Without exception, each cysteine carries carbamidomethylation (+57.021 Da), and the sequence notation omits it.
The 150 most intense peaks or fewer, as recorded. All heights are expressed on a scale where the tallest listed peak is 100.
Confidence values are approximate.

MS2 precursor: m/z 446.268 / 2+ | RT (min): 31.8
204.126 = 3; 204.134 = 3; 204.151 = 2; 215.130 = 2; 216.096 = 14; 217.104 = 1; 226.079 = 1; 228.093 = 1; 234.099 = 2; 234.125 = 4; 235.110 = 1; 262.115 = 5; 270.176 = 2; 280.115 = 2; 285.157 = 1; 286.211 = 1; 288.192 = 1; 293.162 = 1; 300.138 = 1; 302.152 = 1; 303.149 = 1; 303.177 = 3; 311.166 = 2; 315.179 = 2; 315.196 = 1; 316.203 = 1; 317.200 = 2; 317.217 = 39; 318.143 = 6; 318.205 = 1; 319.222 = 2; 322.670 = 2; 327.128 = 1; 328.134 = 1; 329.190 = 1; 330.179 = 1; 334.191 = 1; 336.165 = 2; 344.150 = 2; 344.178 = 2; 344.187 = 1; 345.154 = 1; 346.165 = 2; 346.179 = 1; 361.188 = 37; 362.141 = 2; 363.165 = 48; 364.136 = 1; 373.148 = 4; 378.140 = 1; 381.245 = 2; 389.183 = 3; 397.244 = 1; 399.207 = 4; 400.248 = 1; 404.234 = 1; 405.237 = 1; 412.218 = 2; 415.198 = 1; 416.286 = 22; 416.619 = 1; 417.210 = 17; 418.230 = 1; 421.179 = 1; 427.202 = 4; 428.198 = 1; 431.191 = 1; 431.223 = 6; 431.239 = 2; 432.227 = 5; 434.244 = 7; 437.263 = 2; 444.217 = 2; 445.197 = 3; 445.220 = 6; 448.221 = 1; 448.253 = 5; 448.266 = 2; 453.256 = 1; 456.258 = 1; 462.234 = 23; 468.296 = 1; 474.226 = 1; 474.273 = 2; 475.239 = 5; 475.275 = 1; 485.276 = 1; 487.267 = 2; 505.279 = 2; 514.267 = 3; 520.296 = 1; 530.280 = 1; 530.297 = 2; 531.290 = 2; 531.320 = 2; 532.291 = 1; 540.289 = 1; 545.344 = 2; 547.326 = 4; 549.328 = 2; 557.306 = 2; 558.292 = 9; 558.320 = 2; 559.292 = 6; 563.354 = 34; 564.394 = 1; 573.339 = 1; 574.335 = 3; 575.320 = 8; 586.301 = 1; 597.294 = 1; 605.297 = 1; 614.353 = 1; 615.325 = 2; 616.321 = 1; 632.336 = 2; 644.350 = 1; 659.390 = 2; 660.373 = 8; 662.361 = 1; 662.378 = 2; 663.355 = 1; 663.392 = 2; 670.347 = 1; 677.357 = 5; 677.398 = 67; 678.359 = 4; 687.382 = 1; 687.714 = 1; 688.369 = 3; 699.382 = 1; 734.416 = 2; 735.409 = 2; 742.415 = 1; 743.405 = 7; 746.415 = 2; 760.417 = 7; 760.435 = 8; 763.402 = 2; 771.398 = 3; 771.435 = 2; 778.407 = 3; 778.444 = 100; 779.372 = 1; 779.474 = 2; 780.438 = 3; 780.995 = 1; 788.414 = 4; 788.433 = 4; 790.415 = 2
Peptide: ITNFVLGK
Probability correct: 99%
Molecular formula: C42H70N10O11
Bond coverage: 6 of 7
Precursor neutral mass: 890.521 Da
Residues whose order the peaks leave open: G7-K8
Peaks accounted for: 204.134 y2, 216.096 internal TN, 317.217 y3, 345.154 internal TNF-18, 361.188 internal NFV, 363.165 internal TNF, 416.286 y4, 437.263 parent-18^2, 462.234 internal TNFV, 474.273 internal NFVL, 475.275 internal NFVL M+1, 547.326 a5, 557.306 b5-18, 558.292 b5-17, 559.292 b5-17 M+1, 563.354 y5, 575.320 b5, 660.373 y6-17, 677.398 y6, 760.435 y7-18, 778.444 y7

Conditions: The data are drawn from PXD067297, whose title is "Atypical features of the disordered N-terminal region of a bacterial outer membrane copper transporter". Sample: Caulobacter vibrioides NA1000. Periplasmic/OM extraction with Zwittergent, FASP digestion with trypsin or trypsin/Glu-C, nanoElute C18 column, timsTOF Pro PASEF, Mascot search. The sample: strain: NA1000; medium: PYE. The digestion used trypsin. Instrument for these spectra: timsTOF Pro.